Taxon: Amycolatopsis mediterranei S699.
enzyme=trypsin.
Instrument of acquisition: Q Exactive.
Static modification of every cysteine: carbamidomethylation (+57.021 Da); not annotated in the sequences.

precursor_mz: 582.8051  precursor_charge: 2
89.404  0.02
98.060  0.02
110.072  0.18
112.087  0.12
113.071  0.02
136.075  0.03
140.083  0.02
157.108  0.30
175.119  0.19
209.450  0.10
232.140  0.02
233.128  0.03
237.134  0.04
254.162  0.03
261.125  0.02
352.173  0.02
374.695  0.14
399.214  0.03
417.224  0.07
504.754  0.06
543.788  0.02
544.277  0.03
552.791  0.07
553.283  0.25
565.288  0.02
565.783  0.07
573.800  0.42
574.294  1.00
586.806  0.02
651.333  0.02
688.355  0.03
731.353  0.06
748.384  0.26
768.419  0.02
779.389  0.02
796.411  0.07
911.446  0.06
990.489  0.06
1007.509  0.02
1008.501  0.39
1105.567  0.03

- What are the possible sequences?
  RPYPPGQHGR
Certainty: confident
Lower-ranked matches: none found

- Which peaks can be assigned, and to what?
  110.072 imm. H, 112.087 imm. R-NH3, 136.075 imm. Y, 157.108 y1-H2O, 175.119 y1, 232.140 y2, 233.128 PY-CO internal, 237.134 b2-NH3, 254.162 b2, 261.125 PY internal, 352.173 y3-NH3, 374.695 y7++, 399.214 b3-H2O, 417.224 b3, 504.754 y9++, 573.800 parent-H2O++, 574.294 parent-NH3++, 651.333 y6, 731.353 y7-NH3, 748.384 y7, 768.419 a7, 779.389 b7-NH3, 796.411 b7, 911.446 y8, 990.489 b9, 1008.501 y9

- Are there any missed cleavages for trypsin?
  None present.

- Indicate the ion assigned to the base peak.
  What appears at m/z 574.294 is parent-NH3++, namely the whole peptide after loss of ammonia.

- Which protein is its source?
  Small ribosomal subunit protein uS4 (rpsD, A0A9R0NRC1), residues 29 to 38.

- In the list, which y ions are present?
  y1, y2, y6, y7, y8 and y9.